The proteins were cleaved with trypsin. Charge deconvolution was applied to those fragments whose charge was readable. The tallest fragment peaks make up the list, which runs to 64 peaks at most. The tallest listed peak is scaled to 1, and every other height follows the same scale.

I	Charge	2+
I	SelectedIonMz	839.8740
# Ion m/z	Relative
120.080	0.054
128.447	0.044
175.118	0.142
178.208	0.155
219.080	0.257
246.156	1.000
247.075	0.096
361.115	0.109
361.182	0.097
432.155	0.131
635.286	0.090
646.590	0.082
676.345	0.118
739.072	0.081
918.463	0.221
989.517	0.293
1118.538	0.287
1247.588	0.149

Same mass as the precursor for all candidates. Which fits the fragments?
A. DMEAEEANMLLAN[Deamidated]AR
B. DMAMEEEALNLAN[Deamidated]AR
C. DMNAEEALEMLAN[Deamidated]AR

Candidate C, DMNAEEALEMLAN[Deamidated]AR. Matches among the b and y ions: 4 for A, 4 for B and 11 for C.

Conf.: 99%
Peak annotations: 175.118 y1 | 219.080 a2 | 246.156 y2 | 247.075 b2 | 361.115 b3 | 361.182 y3 | 432.155 b4 | 676.345 y6 | 918.463 y8 | 989.517 y9 | 1118.538 y10 | 1247.588 y11